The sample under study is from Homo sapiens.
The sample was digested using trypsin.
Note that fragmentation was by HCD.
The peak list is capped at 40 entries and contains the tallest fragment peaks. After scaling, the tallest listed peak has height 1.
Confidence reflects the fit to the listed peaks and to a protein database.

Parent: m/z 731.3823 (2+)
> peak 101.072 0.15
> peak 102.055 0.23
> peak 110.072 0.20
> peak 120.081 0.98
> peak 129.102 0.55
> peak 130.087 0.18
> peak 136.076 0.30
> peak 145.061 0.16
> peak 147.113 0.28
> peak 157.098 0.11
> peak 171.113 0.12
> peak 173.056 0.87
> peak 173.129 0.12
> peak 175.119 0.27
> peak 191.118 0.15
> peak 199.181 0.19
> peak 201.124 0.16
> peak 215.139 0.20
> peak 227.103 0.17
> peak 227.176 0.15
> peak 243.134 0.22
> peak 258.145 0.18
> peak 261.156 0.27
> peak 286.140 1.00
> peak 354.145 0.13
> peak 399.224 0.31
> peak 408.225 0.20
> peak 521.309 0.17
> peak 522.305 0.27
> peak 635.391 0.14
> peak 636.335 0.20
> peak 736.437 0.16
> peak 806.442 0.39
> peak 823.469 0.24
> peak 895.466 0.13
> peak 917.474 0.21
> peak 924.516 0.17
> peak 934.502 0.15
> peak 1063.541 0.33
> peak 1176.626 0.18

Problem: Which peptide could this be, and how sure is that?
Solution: [+43.0058]-EIIEQGIDLFNK
Certainty: almost certain, 99%

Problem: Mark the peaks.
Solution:
* 101.07 = immonium Q
* 102.06 = immonium E
* 120.08 = immonium F
* 129.10 = y1-H2O
* 130.09 = y1-NH3
* 145.06 = a1
* 147.11 = y1
* 171.11 = internal GI
* 173.06 = b1
* 199.18 = internal II-CO
* 215.14 = internal IE-CO
* 227.18 = internal II
* 243.13 = internal IE
* 258.15 = a2
* 261.16 = y2
* 286.14 = b2
* 399.22 = b3
* 408.23 = y3
* 521.31 = y4
* 636.34 = y5
* 806.44 = y7
* 917.47 = y8-NH3
* 934.50 = y8
* 1063.54 = y9
* 1176.63 = y10

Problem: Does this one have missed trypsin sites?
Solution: There are none.